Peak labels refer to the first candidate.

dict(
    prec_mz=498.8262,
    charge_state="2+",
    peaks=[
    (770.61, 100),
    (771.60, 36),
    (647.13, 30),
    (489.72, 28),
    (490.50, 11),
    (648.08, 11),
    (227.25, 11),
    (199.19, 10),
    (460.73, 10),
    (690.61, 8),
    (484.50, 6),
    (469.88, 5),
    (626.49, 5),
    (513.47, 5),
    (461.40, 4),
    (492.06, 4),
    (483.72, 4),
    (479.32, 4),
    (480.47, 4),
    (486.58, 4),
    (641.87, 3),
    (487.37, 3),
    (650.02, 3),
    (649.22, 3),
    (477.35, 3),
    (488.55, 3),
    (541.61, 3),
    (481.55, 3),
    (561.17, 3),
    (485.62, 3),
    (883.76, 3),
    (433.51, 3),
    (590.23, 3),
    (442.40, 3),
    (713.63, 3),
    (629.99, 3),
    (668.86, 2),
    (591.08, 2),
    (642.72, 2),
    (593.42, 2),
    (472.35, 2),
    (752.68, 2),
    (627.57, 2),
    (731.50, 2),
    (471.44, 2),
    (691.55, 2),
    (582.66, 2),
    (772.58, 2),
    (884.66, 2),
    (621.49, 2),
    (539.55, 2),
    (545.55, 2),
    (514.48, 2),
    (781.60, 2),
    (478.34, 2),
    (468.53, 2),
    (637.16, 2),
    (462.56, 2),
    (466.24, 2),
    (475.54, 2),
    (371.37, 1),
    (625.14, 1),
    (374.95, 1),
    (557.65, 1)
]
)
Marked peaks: y5 (513.47) | y6 +L (626.49) | y7 +S (713.63) | y8 +G (770.61) | y9 +I (883.76) | y9^2+ (442.40) | b2 +II (227.25) | b5 +GSL (484.50) | a2 (199.19) | p-H2O^2+ (489.72) | b5 13C (485.62) | y5 13C (514.48) | y6 13C (627.57) | y8 13C (771.60) | y9 13C (884.66)
Likeliest peptide: IIGSLPVVAK [almost certain]
Modified residues: none
Explained intensity: 55%
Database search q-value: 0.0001
Precursor neutral mass: 995.638 Da
Residues the ladder does not order: P6-K10

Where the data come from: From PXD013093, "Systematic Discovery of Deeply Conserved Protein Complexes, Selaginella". Material from Selaginella moellendorffii was analysed. Conditions of this sample: run type: fraction series; material: green tissue; extract: native protein extract, size exclusion chromatography; fraction: SEC fraction 26. Enzyme: trypsin. Acquisition instrument: Orbitrap Fusion Lumos. Fragments were measured at unit resolution, so match them within 0.5 m/z.